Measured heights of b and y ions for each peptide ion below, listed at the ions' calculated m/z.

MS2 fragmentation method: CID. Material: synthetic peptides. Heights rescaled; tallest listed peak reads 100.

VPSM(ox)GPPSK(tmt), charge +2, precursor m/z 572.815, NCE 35
* 197.128 (3) = b2
* 284.160 (4) = b3
* 329.210 (23) = y4++
* 357.721 (2) = y5++
* 376.276 (14) = y1
* 431.196 (18) = b4
* 463.308 (5) = y2
* 474.755 (9) = y7++
* 488.217 (14) = b5
* 523.281 (100) = y8++
* 560.361 (23) = y3
* 585.270 (2) = b6
* 657.413 (51) = y4
* 714.435 (54) = y5
* 769.355 (2) = b8
* 861.470 (4) = y6
* 948.502 (15) = y7

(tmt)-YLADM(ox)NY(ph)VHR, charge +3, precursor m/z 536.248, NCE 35
* 156.593 (1) = y2++
* 175.119 (6) = y1
* 312.178 (8) = y2
* 327.642 (2) = y4++
* 384.663 (5) = y5++
* 393.234 (3) = b1
* 411.246 (21) = y3
* 458.181 (26) = y6++
* 506.318 (11) = b2
* 515.694 (100) = y7++
* 551.213 (1) = y8++
* 577.355 (12) = b3
* 654.276 (10) = y4
* 692.382 (32) = b4
* 716.812 (12) = b9++
* 768.319 (11) = y5
* 839.417 (5) = b5
* 915.354 (2) = y6
* 953.460 (2) = b6

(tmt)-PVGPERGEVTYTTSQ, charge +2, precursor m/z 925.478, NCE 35
* 335.156 (2) = y3
* 426.291 (28) = b2
* 436.204 (6) = y4
* 461.769 (2) = b7++
* 483.313 (17) = b3
* 526.290 (21) = b8++
* 575.825 (13) = b9++
* 599.267 (5) = y5
* 626.348 (30) = b10++
* 700.315 (6) = y6
* 707.880 (61) = b11++
* 709.408 (33) = b5
* 758.404 (100) = b12++
* 799.383 (5) = y7
* 808.928 (99) = b13++
* 852.444 (76) = b14++
* 865.509 (18) = b6
* 1051.573 (34) = b8
* 1141.548 (23) = y10
* 1150.642 (39) = b9
* 1251.689 (22) = b10
* 1367.644 (20) = y12
* 1414.753 (32) = b11
* 1424.665 (35) = y13
* 1515.800 (18) = b12
* 1523.734 (6) = y14
* 1616.848 (9) = b13
* 1703.880 (7) = b14